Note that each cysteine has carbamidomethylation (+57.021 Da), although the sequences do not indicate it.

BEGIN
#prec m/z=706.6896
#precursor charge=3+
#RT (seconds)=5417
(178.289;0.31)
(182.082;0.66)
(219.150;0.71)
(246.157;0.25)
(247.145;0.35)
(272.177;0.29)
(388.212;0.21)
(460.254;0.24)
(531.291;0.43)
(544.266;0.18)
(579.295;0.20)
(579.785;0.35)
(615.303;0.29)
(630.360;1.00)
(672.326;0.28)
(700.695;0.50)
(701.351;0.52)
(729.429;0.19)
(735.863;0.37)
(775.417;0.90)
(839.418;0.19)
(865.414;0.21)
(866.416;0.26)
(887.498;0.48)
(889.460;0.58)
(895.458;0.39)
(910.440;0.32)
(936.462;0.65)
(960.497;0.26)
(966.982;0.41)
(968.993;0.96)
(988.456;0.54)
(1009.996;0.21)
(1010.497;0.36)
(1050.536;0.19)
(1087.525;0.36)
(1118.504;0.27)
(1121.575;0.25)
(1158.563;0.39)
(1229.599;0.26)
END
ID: VFNFDHVEVAANPVHLFY
Estimated confidence: 99%
Elemental formula: C102H140N24O26
Monoisotopic mass: 2117.0371 Da
Share of listed intensity explained: 58%
Bond coverage: 10 of 17
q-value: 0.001
Organism: Escherichia coli
Observed mass: 2117.047 Da
Peptide ends: one end was not made by the enzyme
Marked peaks: y1+ = 182.082 | a2+ = 219.150 | b2+ = 247.145 | y6++ = 388.212 | b9++ = 544.266 | y4+ = 579.295 | b10++ = 579.785 | b11++ = 615.303 | b12++ = 672.326 | y6+ = 775.417 | y7+ = 889.460 | b16++ = 895.458 | y16++ = 936.462 | y8+ = 960.497 | b17++ = 968.993 | b8+ = 988.456 | y17++ = 1009.996 | y17++ iso1 = 1010.497 | b9+ = 1087.525 | b10+ = 1158.563 | b11+ = 1229.599

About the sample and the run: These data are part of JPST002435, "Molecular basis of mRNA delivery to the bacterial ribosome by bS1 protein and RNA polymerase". Taxonomy: Escherichia coli. The sample: fraction: peptide SEC fraction 9. enzyme=trypsin. Run on Orbitrap Fusion Lumos, fragmented with HCD.